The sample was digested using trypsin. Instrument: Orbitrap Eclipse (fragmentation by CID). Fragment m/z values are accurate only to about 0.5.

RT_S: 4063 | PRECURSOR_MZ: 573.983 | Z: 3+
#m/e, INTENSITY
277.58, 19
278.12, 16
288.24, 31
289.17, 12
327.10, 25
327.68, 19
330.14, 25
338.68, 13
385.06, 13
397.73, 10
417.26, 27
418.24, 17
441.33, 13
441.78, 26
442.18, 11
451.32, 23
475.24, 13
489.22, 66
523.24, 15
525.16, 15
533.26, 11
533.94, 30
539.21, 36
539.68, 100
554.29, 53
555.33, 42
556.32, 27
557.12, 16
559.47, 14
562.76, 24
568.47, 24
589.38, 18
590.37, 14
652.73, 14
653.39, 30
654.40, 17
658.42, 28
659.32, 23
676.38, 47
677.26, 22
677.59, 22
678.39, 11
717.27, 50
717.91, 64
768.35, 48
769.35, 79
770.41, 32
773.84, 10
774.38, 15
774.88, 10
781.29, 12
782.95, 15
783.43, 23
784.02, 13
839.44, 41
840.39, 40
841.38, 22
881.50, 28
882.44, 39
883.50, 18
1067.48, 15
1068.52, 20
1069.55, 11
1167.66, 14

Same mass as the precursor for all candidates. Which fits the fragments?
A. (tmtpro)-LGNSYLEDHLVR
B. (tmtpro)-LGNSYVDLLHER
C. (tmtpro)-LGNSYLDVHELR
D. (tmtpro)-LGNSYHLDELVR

C

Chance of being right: 99%
Explained peaks: 288.24: y2, 417.26: y3, 441.33: y7(2+), 475.24: b2, 523.24: y8(2+), 554.29: y4, 589.38: b3, 653.39: y5, 658.42: b4-H2O, 676.38: b4, 677.26: b4 M+1, 717.27: b10(2+), 768.35: y6, 839.44: b5, 881.50: y7, 1067.48: b7